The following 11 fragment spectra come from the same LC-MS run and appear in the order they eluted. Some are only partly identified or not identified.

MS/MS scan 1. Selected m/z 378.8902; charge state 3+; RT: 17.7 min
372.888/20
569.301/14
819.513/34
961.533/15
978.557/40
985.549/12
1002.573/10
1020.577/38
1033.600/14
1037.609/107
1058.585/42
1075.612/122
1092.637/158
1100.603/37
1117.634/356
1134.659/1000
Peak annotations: 569.301: y5 | 978.557: y8 | 819.513: b6 | 961.533: y8-NH3 | 1002.573: b8-NH3 | 372.888: precursor-H2O+++ | 1134.659: precursor
Call: RPRRPREAP - probable
Bond coverage: 3 of 8; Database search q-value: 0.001

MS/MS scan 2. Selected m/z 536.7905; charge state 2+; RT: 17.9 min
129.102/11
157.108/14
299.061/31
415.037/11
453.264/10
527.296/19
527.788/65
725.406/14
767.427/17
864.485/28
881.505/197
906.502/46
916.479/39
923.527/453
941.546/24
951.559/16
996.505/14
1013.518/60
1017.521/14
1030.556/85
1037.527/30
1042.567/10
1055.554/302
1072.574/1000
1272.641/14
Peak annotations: 916.479: y8 | 767.427: b7 | 923.527: b8 | 906.502: b8-NH3 | 453.264: b8-H2O++ | 527.788: precursor-H2O++ | 1072.574: precursor
Call: RPSVNGRRM - probable
Bond coverage: 3 of 8; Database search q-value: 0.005

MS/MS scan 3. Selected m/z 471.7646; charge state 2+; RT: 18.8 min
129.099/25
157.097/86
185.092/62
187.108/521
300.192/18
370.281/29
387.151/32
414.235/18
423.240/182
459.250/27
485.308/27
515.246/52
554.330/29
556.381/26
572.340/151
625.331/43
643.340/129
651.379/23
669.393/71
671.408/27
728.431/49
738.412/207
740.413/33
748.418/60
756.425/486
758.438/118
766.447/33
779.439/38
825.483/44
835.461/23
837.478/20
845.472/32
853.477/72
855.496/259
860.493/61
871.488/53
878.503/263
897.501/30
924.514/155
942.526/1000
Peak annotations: 187.108: y2 | 300.192: y3 | 556.381: y5 | 671.408: y6 | 758.438: y7 | 855.496: y8 | 185.092: b2 | 387.151: b4 | 515.246: b5 | 643.340: b6 | 756.425: b7 | 853.477: b8 | 837.478: y8-H2O | 625.331: b6-H2O | 738.412: b7-H2O | 835.461: b8-H2O | 157.097: a2 | 728.431: a7 | 825.483: a8 | 942.526: precursor | 370.281: int KKI | 485.308: int DKKI | 669.393: int PSDKKI
Call: SPSDKKIPA - secure
Bond coverage: 8 of 8; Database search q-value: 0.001

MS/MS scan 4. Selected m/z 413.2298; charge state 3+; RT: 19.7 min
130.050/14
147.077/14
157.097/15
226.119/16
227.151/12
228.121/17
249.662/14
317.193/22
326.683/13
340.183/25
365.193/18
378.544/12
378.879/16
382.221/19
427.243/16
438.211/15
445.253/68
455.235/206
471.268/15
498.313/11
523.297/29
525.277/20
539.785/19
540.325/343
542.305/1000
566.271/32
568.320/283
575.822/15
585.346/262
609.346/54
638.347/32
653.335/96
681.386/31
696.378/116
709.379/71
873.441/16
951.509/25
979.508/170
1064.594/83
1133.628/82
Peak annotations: 317.193: y3 | 445.253: y4 | 542.305: y5 | 575.822: y10++ | 455.235: b4 | 228.121: b4++ | 568.320: b5 | 696.378: b6 | 427.243: y4-H2O | 525.277: y5-NH3 | 653.335: y6-NH3 | 438.211: b4-NH3 | 340.183: b6-NH3++ | 157.097: a2 | 540.325: a5 | 226.119: int QP | 382.221: int PQR | 609.346: int PRNLQ
Call: SPRNLQPQRAA - secure
Bond coverage: 6 of 10; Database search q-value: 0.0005

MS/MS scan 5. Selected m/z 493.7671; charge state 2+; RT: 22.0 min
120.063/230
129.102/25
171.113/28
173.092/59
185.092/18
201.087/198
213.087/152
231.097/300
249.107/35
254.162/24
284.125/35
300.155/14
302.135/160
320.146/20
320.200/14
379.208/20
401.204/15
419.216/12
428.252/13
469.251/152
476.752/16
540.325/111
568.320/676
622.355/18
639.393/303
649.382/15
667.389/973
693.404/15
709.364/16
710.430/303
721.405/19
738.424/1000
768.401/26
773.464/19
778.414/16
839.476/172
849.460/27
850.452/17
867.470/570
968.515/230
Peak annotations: 249.107: y2 | 320.146: y3 | 419.216: y4 | 254.162: b2 | 469.251: b4 | 568.320: b5 | 667.389: b6 | 738.424: b7 | 867.470: b8 | 231.097: y2-H2O | 302.135: y3-H2O | 401.204: y4-H2O | 649.382: b6-H2O | 721.405: b7-NH3 | 849.460: b8-H2O | 540.325: a5 | 639.393: a6 | 710.430: a7 | 839.476: a8 | 171.113: int VA | 173.092: int AE-CO | 185.092: int PS | 201.087: int AE | 300.155: int VAE
Call: RPSQVVAET - secure
Bond coverage: 6 of 8; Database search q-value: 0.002

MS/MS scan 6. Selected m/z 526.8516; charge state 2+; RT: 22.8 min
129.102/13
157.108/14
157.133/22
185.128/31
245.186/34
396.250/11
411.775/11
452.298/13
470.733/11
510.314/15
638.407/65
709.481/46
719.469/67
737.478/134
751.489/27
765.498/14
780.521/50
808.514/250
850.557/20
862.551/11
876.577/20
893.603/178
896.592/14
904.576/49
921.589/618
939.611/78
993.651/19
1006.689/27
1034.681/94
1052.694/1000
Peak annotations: 245.186: y2 | 896.592: y8 | 510.314: b4 | 638.407: b5 | 737.478: b6 | 808.514: b7 | 719.469: b6-H2O | 396.250: b7-NH3++ | 904.576: b8-NH3 | 452.298: b8-H2O++ | 709.481: a6 | 780.521: a7 | 1052.694: precursor | 157.133: int AL-CO | 185.128: int AL
Call: RPKQKVALL - secure
Bond coverage: 5 of 8; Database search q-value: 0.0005

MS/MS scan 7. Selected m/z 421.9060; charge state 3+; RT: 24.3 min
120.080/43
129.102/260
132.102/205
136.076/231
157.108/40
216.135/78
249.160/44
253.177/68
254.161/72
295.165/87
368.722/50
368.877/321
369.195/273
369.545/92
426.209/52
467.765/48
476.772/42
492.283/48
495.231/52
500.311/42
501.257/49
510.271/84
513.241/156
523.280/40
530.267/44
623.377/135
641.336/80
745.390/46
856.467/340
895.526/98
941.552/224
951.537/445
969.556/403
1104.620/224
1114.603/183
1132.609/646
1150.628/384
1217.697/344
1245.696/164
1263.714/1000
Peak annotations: 132.102: y1 | 295.165: y2 | 623.377: y5 | 895.526: y8 | 254.161: b2 | 426.209: b4 | 513.241: b5 | 641.336: b6 | 856.467: b8 | 969.556: b9 | 1132.609: b10 | 495.231: b5-H2O | 951.537: b9-H2O | 1114.603: b10-H2O | 941.552: a9 | 1104.620: a10 | 216.135: int SK | 492.283: int SKLY | 136.076: imm. Y
Call: RPDGSKSKLYI - secure
Bond coverage: 8 of 10; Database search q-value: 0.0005

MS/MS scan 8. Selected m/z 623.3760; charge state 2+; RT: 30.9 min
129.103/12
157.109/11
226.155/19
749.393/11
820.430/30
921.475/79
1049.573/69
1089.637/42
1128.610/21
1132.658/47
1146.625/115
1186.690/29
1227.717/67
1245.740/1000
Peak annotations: 1089.637: y11 | 1245.740: precursor
Call: RPAPPLRPSAAL - uncertain
Likely also present: VPKTAENFRAL/2 at m/z 623.35, with 749.393: y6 | 820.430: y7 | 921.475: y8 | 1049.573: y9 | 1146.625: y10

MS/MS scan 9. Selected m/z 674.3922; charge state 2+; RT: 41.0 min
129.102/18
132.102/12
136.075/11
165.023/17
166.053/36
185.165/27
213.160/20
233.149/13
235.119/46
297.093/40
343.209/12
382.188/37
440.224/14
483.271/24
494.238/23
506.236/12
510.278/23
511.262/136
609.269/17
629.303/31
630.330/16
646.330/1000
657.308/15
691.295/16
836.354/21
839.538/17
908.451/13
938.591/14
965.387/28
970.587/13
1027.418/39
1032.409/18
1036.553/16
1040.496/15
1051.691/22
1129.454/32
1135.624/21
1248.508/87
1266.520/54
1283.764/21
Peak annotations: 297.093: y2 | 908.451: y7 | 1036.553: y8 | 1135.624: y9 | 213.160: b2 | 938.591: b8 | 1051.691: b9 | 185.165: a2
Call: LVVKKLQEIM(ox)M - uncertain; else LVVKKLQEIMM(ox) - outside chance
These differ only in where the modification sits.

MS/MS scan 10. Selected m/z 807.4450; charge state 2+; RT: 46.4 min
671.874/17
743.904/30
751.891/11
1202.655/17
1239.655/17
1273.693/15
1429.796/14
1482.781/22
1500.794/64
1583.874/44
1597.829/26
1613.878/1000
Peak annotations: 1202.655: y10 | 1273.693: y11 | 1429.796: y12 | 1482.781: b13 | 1239.655: b11-NH3 | 1613.878: precursor
Call: SPRAPFYRPLAPEL - probable
Bond coverage: 4 of 13; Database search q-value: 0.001

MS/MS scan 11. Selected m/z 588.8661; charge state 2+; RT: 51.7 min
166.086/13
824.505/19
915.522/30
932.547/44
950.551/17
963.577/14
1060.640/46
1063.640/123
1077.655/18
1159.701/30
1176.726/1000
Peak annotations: 824.505: y6 | 1077.655: y8 | 932.547: b7 | 963.577: y7-NH3 | 1060.640: y8-NH3 | 915.522: b7-NH3 | 1176.726: precursor
Call: VPRFYIRIL - probable
Bond coverage: 3 of 8; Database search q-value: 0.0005

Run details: The sample originates from Homo sapiens. The study identifies influenza B virus peptides presented by HLA-B*07:02, -B*08:01 and -B*35:01, using C1R B-lymphoblastoid cells transfected with each allele, infected with influenza B or left uninfected, and profiling HLA class I immunopeptidomes. This deposit holds the uninfected C1R.B*07:02 and C1R.B*35:01 samples, each split into 9 peptide fraction pools. The sample: strain: C1R.B*07:02; material: B-lymphoblastoid cells; genotype: transfected with HLA-B*07:02; treatment: uninfected; extract: HLA class I peptides immunopurified with W6/32 antibody; fraction: pool 5. No enzymatic digestion preceded the measurement of these peptides. Acquired on Q Exactive.